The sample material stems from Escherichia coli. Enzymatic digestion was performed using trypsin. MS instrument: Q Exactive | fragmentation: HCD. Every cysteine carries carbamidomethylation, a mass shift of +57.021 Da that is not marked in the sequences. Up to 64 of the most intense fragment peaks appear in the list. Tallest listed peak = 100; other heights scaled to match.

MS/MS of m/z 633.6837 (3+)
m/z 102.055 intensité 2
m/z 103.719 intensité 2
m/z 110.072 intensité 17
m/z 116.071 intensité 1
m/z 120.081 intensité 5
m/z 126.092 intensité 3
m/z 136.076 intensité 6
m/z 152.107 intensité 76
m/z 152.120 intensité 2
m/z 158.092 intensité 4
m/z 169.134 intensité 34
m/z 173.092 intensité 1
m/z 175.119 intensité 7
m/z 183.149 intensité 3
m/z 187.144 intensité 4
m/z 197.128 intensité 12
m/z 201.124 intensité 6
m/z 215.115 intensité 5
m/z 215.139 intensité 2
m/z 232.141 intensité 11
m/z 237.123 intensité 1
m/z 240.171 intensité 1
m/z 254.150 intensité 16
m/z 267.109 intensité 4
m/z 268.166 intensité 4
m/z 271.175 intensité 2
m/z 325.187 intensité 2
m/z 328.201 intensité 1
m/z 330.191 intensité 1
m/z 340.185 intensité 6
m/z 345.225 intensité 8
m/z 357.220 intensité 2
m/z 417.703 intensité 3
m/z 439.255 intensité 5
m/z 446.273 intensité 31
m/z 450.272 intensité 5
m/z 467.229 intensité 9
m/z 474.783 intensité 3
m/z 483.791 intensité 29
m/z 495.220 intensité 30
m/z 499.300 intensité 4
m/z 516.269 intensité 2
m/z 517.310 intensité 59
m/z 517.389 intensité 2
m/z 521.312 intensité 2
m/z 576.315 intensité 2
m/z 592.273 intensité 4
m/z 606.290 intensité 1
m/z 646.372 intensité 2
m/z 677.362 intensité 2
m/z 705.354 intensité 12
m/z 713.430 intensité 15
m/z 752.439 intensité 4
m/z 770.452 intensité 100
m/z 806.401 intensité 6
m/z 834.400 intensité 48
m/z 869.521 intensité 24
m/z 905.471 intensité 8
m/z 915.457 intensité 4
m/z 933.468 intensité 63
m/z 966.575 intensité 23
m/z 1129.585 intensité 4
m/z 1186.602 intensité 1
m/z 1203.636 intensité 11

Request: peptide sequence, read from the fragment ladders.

Precursor record: m/z 633.6837 | charge 3+ | neutral mass 1898.029 Da.

y ladder (C-terminus first), start = water + proton (19.018):
y1 175.119: +156.101 = R
y2 232.141: +57.022 = G
y3 345.225: +113.084 = L/I
y4 446.273: +101.048 = T
y5 517.310: +71.037 = A
y? 713.430: +196.120 = a gap consistent with P + V
y? 770.452: +57.022 = G
y? 869.521: +99.069 = V
y? 966.575: +97.054 = P
Step from the final y ion to the whole peptide (MH+): 932.46 = an unread stretch

b series, read from the N-terminus, starting from a proton (1.007):
b? 495.220: +494.213 = an unread stretch
b? 592.273: +97.053 = P
b? 705.354: +113.081 = L/I
b? 834.400: +129.046 = E
b? 933.468: +99.068 = V
b? 1129.585: +196.117 = a gap consistent with P + V
b? 1186.602: +57.017 = G

What the steps support is [gap 494.213]PLEVPVG[gap 196.120]ATLGR; they leave the rest open. Any L could be I.

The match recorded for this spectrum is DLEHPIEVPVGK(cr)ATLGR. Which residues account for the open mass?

494.213 Da is DLEH, whose residues add up to 494.213.
196.120 Da is K(cr), whose residues add up to 196.121.
Peptide mass: 1898.026 Da (calculated).

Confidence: 99%
Fragment assignments: 770.452 -> y7 | 933.468 -> b8 | 517.310 -> y5 | 834.400 -> b7 | 169.134 -> internal-VP-CO | 446.273 -> y4 | 495.220 -> b4 | 483.791 -> y9^2 | 869.521 -> y8 | 966.575 -> y9 | 110.072 -> imm H | 254.150 -> internal-GK(cr) | 713.430 -> y6 | 197.128 -> internal-VP | 705.354 -> b6 | 232.141 -> y2 | 467.229 -> a4 | 905.471 -> a8 | 345.225 -> y3 | 175.119 -> y1 | 340.185 -> internal-PIE | 806.401 -> a7 | 201.124 -> a2 | 450.272 -> internal-PVGK(cr) | 439.255 -> internal-PIEV | 215.115 -> y2-NH3 | 499.300 -> y5-H2O | 267.109 -> internal-EH | 752.439 -> y7-H2O | 268.166 -> internal-K(cr)A | 592.273 -> b5 | 187.144 -> internal-TL-CO | 1129.585 -> b10 | 158.092 -> y1-NH3 | 915.457 -> b8-H2O | 417.703 -> b7^2 | 474.783 -> y9-H2O^2 | 325.187 -> internal-GK(cr)A | 102.055 -> imm E | 677.362 -> a6 | 357.220 -> y6^2 | 521.312 -> internal-PVGK(cr)A | 215.139 -> internal-TL | 1186.602 -> b11 | 240.171 -> internal-K(cr)A-CO | 328.201 -> y3-NH3 | 173.092 -> internal-AT